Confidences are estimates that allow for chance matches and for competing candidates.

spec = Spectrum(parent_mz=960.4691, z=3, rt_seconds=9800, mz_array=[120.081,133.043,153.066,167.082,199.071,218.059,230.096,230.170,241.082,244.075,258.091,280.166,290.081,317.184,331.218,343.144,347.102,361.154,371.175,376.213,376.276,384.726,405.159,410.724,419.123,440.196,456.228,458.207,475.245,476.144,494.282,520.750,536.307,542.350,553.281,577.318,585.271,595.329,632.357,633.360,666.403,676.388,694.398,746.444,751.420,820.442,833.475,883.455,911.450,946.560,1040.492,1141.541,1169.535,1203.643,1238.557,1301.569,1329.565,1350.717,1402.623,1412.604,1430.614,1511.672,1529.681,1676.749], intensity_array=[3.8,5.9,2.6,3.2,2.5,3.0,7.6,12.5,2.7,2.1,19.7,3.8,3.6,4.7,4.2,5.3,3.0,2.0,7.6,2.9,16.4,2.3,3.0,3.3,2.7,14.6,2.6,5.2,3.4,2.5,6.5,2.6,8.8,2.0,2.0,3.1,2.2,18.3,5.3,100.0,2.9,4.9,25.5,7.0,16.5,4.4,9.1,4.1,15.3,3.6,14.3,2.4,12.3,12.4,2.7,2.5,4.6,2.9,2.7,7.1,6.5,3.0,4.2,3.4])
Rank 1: (tmt)-TYTVGC(cam)EEC(cam)TVFPC(cam)LSIPC(cam)K(tmt) (99%)
Formula: C119[13C]8H201N27[15N]2O38S4; Matched intensity: 86%; Bond coverage: 18 of 19; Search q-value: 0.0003; Organism: Homo sapiens
Annotated peaks: {"376.276": "y_1 +K(tmt)", "536.307": "y_2 +C(cam)", "633.360": "y_3 +P", "317.184": "y_3^2", "746.444": "y_4 +I", "833.475": "y_5 +S", "946.560": "y_6 +L", "1203.643": "y_8 +PC(cam)", "1350.717": "y_9 +F", "331.218": "b_1 +(tmt)-T", "494.282": "b_2 +Y", "595.329": "b_3 +T", "694.398": "b_4 +V", "751.420": "b_5 +G", "911.450": "b_6 +C(cam)", "1040.492": "b_7 +E", "1169.535": "b_8 +E", "1329.565": "b_9 +C(cam)", "1430.614": "b_10 +T", "1529.681": "b_11 +V", "1676.749": "b_12 +F", "577.318": "b_3-18", "676.388": "b_4-18", "1412.604": "b_10-18", "1511.672": "b_11-18", "666.403": "a_4", "883.455": "a_6", "1141.541": "a_8", "1301.569": "a_9", "1402.623": "a_10", "218.059": "internal GC(cam)", "230.096": "internal PC(cam)-28", "258.091": "internal PC(cam)", "290.081": "internal C(cam)E", "343.144": "internal C(cam)TV-18", "347.102": "internal GC(cam)E", "361.154": "internal C(cam)TV", "371.175": "internal PC(cam)L", "405.159": "internal FPC(cam)", "419.123": "internal C(cam)EE", "458.207": "internal PC(cam)LS", "476.144": "internal GC(cam)EE", "120.081": "F immonium", "133.043": "C(cam) immonium", "230.170": "intact tag"}

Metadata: Species sampled: Homo sapiens. Conditions of this sample: material: lung tissue; clinical group: never-smoker lung adenocarcinoma without EGFR or ALK alteration; extract: tryptic peptides, high-pH reversed-phase fraction, global proteome; fraction: 5. The protease here was trypsin. Precursors were fragmented using HCD; instrument: Q Exactive.